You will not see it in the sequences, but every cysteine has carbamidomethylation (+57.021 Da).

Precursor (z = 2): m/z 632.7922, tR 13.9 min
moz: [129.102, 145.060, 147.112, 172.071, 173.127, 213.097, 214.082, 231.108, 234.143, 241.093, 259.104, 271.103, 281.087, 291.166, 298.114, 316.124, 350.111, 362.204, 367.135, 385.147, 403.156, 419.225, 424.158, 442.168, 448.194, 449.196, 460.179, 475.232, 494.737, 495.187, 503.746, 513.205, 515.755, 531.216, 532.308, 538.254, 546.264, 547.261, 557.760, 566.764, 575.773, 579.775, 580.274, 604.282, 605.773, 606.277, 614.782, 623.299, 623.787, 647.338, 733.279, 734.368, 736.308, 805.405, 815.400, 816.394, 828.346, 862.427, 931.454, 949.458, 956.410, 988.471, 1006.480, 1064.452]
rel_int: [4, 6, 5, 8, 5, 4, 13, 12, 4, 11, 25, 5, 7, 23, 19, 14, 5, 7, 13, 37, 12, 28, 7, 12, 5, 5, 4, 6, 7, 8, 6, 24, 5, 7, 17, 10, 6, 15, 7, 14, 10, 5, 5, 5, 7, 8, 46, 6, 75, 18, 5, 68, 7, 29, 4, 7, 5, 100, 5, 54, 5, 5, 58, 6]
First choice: GGGSGSGASDLGAGSK 99%
Modifications: none | Molecular formula: C48H81N17O23 | Monoisotopic mass: 1263.5691 Da | Neutral mass: 1263.570 Da | Stretches of unproven order: none
Ions assigned: 862.427 = y(10), 623.787 = parent-H2O++, 734.368 = y(8), 1006.480 = y(12), 949.458 = y(11), 385.147 = b(6)-H2O, 805.405 = y(9), 419.225 = y(5), 259.104 = b(4), 513.205 = b(8)-H2O, 291.166 = y(3), 298.114 = b(5)-H2O, 647.338 = y(7), 532.308 = y(6), 547.261 = y(13)++, 566.764 = y(14)-H2O++, 316.124 = b(5), 403.156 = b(6), 442.168 = b(7)-H2O, 231.108 = a(4), 241.093 = b(4)-H2O, 538.254 = y(13)-H2O++, 575.773 = y(14)++, 172.071 = b(3), 362.204 = y(4), 494.737 = y(12)-H2O++, 531.216 = b(8), 503.746 = y(12)++, 475.232 = y(11)++, 145.060 = int. GS, 147.112 = y(1), 988.471 = y(12)-H2O, 931.454 = y(11)-H2O, 828.346 = b(11)-H2O, 604.282 = y(15)++, 956.410 = b(13)-H2O, 733.279 = b(10), 460.179 = b(7), 129.102 = y(1)-H2O, 234.143 = y(2)

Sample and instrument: Conditions of this sample: run type: standard. The fragments were produced by HCD. These are synthetic peptides, not a digest.